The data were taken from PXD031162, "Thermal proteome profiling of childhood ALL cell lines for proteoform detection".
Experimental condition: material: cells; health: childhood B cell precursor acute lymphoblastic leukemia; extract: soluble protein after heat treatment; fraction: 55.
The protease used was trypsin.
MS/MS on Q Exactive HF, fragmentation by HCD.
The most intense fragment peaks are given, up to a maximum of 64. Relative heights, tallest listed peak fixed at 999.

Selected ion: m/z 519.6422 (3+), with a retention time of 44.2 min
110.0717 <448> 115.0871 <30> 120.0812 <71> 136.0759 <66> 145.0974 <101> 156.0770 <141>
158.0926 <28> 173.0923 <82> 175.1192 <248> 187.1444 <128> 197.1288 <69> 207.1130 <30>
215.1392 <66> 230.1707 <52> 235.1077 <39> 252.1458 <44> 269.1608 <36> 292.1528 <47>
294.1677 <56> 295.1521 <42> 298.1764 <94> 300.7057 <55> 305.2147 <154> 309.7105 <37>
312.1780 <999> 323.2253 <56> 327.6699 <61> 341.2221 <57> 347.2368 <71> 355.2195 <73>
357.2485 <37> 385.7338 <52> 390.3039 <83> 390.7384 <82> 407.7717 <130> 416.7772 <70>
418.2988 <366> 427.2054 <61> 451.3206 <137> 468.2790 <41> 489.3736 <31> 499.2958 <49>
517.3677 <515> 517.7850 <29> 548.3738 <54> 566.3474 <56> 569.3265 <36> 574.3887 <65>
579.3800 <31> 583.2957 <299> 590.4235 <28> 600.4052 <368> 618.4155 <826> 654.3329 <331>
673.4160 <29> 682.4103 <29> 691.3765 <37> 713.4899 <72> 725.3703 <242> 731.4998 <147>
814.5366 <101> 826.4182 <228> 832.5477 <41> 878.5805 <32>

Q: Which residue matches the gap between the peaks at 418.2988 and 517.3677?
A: The two peaks differ by 99.0689; this matches valine (V), residue mass 99.0684.

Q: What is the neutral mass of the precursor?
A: 1555.905 Da; that is (m/z − 1.00728) times 3.

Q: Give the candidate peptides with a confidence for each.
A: [+304.2071]-LVTITAAGVDHR (very strong, 99%)

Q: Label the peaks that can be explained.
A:
y1	175.12
y2	312.18
y3	427.21
y5	583.30
y5^2	292.15
y6	654.33
y6^2	327.67
y7	725.37
y8	826.42
b1	418.30
b2	517.37
b3	618.42
b4	731.50
b5	832.55
y1-17	158.09
y2-18	294.17
y2-17	295.15
b3-18	600.41
b4-18	713.49
b5-18	814.54
a1	390.30
a2	489.37
a3	590.42
internal TA-28	145.10
internal TA	173.09
internal TI-28	187.14
internal TI-18	197.13
internal TI	215.14
imm(H)	110.07
tag ion	305.21

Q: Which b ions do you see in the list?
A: b1, b2, b3, b4 and b5.

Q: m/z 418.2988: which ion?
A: Assignment for m/z 418.2988: b1, i.e. the first residue (L), charge 1+.